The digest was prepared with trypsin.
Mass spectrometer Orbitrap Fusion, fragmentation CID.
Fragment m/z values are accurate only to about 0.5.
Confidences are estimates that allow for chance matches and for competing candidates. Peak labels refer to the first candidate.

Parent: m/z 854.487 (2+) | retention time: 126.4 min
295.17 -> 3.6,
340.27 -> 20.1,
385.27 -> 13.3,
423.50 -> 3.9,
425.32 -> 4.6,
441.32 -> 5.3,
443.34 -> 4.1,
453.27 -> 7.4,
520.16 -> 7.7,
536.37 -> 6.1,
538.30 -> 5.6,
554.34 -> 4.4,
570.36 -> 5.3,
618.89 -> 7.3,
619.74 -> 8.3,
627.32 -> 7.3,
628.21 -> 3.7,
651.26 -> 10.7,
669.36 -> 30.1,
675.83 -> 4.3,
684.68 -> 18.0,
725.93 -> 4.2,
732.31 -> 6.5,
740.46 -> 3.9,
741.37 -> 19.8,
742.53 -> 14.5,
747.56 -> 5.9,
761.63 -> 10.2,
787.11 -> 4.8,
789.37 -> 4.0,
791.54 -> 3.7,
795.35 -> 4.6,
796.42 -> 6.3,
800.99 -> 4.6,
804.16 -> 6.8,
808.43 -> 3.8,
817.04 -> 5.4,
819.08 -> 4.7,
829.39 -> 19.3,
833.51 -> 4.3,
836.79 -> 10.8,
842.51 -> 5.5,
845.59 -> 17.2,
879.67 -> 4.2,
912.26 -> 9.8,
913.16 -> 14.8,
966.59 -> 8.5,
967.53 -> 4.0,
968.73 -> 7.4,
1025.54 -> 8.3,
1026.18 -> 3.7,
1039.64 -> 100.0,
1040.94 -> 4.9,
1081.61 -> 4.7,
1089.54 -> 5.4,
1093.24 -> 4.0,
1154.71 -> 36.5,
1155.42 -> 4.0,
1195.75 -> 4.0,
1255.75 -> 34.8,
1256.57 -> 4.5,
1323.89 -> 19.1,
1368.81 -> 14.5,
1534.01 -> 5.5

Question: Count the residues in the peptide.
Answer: Peptide length = 15 residues.

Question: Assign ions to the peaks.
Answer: y(3) (385.27); y(5) (627.32); y(7) (829.39); y(9) (1039.64); y(10) (1154.71); y(11) (1255.75); y(12) (1368.81); y(13)²⁺ (741.37); b(3) (340.27); b(4) (453.27); b(5) (554.34); b(6) (669.36); b(8) (879.67); b(9) (966.59); b(10) (1081.61); b(11) (1195.75); b(12) (1323.89); b(14) (1534.01); b(5)-H2O (536.37); b(6)-H2O (651.26); a(4) (425.32); prec-H2O²⁺ (845.59); y(5)+i (628.21); b(9)+i (967.53); y(11)+i (1256.57)

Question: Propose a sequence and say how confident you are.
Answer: LLILTDPLSDNQPIR - near certain, 99%

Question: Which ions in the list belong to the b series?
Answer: b3, b4, b5, b6, b8, b9, b10, b11, b12 and b14.

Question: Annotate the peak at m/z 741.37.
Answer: Peak at m/z 741.37, assigned y(13)²⁺: the last 13 residues (ILTDPLSDNQPIR), charge 2+.

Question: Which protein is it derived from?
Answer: Small ribosomal subunit protein uS2 (PAPYR_6278, A0ABQ8UFG5), residues 432 to 446.